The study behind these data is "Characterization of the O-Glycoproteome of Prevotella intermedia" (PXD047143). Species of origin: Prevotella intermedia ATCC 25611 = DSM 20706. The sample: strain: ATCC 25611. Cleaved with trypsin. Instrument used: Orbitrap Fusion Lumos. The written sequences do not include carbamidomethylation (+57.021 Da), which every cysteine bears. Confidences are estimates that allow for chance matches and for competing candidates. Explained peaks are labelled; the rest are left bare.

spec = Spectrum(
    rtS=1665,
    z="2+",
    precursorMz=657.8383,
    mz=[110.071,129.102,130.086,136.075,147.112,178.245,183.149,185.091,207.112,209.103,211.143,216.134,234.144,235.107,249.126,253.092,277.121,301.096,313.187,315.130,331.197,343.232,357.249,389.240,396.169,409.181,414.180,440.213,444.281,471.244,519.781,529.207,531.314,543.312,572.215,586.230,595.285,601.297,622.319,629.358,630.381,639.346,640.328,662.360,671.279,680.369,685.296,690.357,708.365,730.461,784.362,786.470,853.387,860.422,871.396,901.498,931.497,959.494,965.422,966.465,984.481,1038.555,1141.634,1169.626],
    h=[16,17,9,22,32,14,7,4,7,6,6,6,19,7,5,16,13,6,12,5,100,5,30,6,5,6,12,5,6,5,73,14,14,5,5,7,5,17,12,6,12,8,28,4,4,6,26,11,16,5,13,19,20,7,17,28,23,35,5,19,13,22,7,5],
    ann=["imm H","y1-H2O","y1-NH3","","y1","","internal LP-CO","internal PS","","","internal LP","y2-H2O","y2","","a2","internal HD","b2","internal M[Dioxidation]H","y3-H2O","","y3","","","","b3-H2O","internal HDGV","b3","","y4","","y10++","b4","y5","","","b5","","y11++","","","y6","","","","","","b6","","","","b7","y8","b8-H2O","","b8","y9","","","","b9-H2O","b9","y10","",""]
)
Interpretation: LM[Dioxidation]HDGVVSLPSK
Estimated probability: 0.90
Molecular formula: C56H95N15O19S | Theoretical neutral mass: 1313.6649 Da | Precursor error: -2.2 ppm | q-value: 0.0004 | Measured neutral mass: 1313.662 Da | Residues whose order the peaks leave open: none